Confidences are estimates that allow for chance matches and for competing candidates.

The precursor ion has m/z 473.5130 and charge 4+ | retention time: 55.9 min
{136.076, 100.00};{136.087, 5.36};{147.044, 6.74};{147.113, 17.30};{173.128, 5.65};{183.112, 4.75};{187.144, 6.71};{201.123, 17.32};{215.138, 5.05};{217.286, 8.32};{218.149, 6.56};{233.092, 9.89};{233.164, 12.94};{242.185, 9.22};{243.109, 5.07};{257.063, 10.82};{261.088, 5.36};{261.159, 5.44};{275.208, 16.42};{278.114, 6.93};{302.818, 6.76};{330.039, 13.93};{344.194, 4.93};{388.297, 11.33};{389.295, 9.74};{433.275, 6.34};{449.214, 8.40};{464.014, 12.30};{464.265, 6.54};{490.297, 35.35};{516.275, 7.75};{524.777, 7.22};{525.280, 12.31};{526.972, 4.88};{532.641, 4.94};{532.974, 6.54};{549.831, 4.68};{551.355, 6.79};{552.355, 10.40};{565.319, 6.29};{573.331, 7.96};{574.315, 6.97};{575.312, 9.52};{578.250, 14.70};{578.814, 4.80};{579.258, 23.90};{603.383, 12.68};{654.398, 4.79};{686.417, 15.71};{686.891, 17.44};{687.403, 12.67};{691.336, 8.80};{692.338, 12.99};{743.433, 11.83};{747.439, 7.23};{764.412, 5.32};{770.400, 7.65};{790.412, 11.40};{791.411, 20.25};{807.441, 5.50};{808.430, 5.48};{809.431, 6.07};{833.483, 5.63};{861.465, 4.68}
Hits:
#1 YNQILRIEEELGSKAK | 0.99
Matched intensity: 35%; Bond coverage: 9 of 15; Residues whose order the peaks leave open: Y1-N2, L5-E8, S13-K14
Labelled peaks: 136.08 (Imm-Y), 147.11 (y1), 201.12 (y2-17), 218.15 (y2), 261.09 (b2-17), 278.11 (b2), 344.19 (internal GSKA), 433.28 (y4), 490.30 (y5), 603.38 (y6), 686.89 (y12^2), 743.43 (y13^2), 861.47 (y8)

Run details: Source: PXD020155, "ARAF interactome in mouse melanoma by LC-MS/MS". Taxon: Mus musculus. Recorded for this sample: strain: NRAS-mutated mouse melanoma cells; material: cultured melanoma cells; medium: HAM F-12 with 10% fetal bovine serum; extract: anti-ARAF immunoprecipitation, on-bead tryptic digest. Cleaved with trypsin. Spectra were acquired by HCD fragmentation; the instrument was Q Exactive HF-X.